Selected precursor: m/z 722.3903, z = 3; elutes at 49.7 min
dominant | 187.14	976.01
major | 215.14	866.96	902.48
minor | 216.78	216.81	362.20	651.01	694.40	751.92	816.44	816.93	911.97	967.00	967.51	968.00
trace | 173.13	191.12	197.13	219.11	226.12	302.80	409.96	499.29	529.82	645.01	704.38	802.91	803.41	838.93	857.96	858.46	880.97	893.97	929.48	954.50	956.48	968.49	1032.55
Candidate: TLFATEDSLEVRRQSLATK
Confidence: fairly high
Elemental formula: C93H157N27O32
Calculated mass: 2164.1488 Da
Explained intensity: 83%
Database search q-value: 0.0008
Protein: Unconventional myosin-Ic (Myo1c, Q9WTI7)
Residues: 722-740
Species: Mus musculus
Residues whose order the peaks leave open: S8-E10, V11-K19
Annotated peaks:
a2 187.14
int(FA-28) 191.12
b2-18 197.13
b2 215.14
int(FA) 219.11
b3 362.20
y9^2 529.82
y17^3 651.01
y12^2 694.40
y13^2 751.92
y14^2 816.44
y15-18^2 857.96
y15-17^2 858.46
y15^2 866.96
y16-17^2 893.97
y16^2 902.48
y17-18^2 967.00
y17-17^2 967.51
y17^2 976.01
y18^2 1032.55

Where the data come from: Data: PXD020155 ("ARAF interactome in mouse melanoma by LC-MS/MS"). Source organism: Mus musculus. Conditions of this sample: strain: NRAS-mutated mouse melanoma cells; material: cultured melanoma cells; medium: HAM F-12 with 10% fetal bovine serum; extract: anti-ARAF immunoprecipitation, on-bead tryptic digest. The proteins underwent trypsin digestion. Instrument and fragmentation method: Q Exactive HF-X, HCD.